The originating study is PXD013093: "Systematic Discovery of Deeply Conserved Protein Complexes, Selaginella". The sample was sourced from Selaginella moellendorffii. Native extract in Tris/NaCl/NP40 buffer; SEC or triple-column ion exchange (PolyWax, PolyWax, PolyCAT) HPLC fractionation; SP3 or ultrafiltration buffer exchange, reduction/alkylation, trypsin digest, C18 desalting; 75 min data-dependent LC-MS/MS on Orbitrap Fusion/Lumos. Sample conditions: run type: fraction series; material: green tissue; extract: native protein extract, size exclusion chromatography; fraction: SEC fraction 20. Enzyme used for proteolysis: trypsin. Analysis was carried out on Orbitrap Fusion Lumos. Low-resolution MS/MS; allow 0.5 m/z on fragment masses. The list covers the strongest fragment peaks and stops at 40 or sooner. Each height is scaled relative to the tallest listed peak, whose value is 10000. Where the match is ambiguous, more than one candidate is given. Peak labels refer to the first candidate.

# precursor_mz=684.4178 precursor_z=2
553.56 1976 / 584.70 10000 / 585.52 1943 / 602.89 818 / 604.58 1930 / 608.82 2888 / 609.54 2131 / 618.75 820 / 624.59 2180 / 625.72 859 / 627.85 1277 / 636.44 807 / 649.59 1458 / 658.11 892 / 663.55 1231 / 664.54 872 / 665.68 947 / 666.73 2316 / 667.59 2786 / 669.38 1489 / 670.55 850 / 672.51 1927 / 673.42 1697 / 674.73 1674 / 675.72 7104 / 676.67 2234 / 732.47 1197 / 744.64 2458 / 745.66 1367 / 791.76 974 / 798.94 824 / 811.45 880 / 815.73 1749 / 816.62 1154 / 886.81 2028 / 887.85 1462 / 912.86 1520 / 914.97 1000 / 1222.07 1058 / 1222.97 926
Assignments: y7 744.64, y8 +A 815.73, y9 +A 886.81, y12^2+ +PAL 584.70, b6 553.56, b7 +A 624.59, b8-H2O 663.55, precursor-H2O^2+ 675.72, b7 13C 625.72, y7 13C 745.66, y8 13C 816.62, y9 13C 887.85
Suggested sequence: ISPALAAGNTIVLK (confidence 0.90)
Modifications: none
Formula: C62H110N16O18
Monoisotopic mass: 1366.8184 Da
Precursor error: +1.9 ppm
Observed mass: 1366.821 Da
Order not shown by the fragments: I1-S2, P3-L5, G8-K14